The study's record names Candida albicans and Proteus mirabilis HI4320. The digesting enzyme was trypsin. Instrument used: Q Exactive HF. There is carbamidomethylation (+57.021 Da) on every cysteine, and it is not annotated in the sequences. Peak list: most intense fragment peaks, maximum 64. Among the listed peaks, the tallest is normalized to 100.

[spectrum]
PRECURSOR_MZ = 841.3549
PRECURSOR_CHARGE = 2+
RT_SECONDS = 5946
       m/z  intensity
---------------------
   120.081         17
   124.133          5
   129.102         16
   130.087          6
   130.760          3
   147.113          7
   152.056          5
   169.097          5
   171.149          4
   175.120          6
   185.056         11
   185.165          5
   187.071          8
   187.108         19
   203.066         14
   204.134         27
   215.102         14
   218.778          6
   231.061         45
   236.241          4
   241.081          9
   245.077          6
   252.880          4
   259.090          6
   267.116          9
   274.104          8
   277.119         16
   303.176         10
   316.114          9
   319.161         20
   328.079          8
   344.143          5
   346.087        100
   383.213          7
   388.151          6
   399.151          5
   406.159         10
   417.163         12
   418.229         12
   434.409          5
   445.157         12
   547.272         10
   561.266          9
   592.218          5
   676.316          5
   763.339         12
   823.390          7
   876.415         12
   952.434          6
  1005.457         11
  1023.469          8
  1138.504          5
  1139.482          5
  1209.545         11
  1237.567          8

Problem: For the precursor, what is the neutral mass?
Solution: By the relation M = (m/z − 1.00728) × 2, M is 1680.695 Da.

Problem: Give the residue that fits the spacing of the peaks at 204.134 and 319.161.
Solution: The distance between the peaks is 115.027, which fits the residue mass of aspartate (D), 115.027.

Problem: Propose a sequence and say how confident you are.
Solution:
- DDDVVDAEFEEVDGK (0.99)

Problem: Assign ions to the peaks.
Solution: Imm-F = 120.081, y1-H2O = 129.102, y1-NH3 = 130.087, y1 = 147.113, internal DA = 187.071, y2-NH3 = 187.108, a2 = 203.066, y2 = 204.134, internal DV = 215.102, b2 = 231.061, internal EE-H2O = 241.081, internal EE = 259.090, internal EF = 277.119, internal DAE = 316.114, y3 = 319.161, b3-H2O = 328.079, internal EVD = 344.143, b3 = 346.087, internal EFE-H2O = 388.151, internal EFE = 406.159, a4 = 417.163, y4 = 418.229, b4 = 445.157, y5 = 547.272, y6 = 676.316, y7 = 823.390, y8 = 952.434, y9-H2O = 1005.457, y9 = 1023.469, y10 = 1138.504, y11 = 1237.567

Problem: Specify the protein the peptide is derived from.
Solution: Chaperone protein DnaK (dnaK, B4F2V5, Proteus mirabilis), residues 624 to 638.

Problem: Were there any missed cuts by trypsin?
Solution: Zero.

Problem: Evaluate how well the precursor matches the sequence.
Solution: The m/z should be 841.3574 in theory, so the error is -3.0 ppm.

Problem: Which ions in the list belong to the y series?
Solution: y1, y2, y3, y4, y5, y6, y7, y8, y9, y10 and y11.